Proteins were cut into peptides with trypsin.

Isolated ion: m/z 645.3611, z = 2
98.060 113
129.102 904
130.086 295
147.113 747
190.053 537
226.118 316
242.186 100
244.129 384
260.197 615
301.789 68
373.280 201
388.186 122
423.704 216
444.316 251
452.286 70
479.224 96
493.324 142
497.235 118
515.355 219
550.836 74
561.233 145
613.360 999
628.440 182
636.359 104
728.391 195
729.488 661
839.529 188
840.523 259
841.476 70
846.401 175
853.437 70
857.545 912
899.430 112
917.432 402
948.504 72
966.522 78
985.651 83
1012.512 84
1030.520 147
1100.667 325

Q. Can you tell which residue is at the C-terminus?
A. Lysine (K).

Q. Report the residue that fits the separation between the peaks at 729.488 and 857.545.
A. A difference of 128.057 is observed; it matches glutamine (Q), residue mass 128.059.

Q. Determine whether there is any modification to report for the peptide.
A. Yes, this peptide carries acetylation on the N-terminus and oxidation on M1.

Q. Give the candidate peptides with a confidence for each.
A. [Acetyl]-M[Oxidation]DKQTLAALLK [99%]

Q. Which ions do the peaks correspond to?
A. y1-H2O at 129.102 | y1-NH3 at 130.086 | y1 at 147.113 | b1 at 190.053 | y2-H2O at 242.186 | int(DK) at 244.129 | y2 at 260.197 | y3 at 373.280 | b6++ at 388.186 | b7++ at 423.704 | y4 at 444.316 | y9++ at 493.324 | b4-CH4SO at 497.235 | y5 at 515.355 | y10++ at 550.836 | b4 at 561.233 | parent-CH4SO++ at 613.360 | y6 at 628.440 | parent-H2O++ at 636.359 | y7 at 729.488 | y8-H2O at 839.529 | y8-NH3 at 840.523 | b7 at 846.401 | b8-CH4SO at 853.437 | y8 at 857.545 | b8-H2O at 899.430 | b8 at 917.432 | b9-CH4SO at 966.522 | b9-H2O at 1012.512 | b9 at 1030.520 | y10 at 1100.667

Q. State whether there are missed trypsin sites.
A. 1 left uncut: after K3.

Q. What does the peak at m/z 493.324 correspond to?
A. For m/z 493.324, the assignment is y9++: the last 9 residues (KQTLAALLK), charge 2+.

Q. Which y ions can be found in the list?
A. y1, y2, y3, y4, y5, y6, y7, y8, y9 and y10.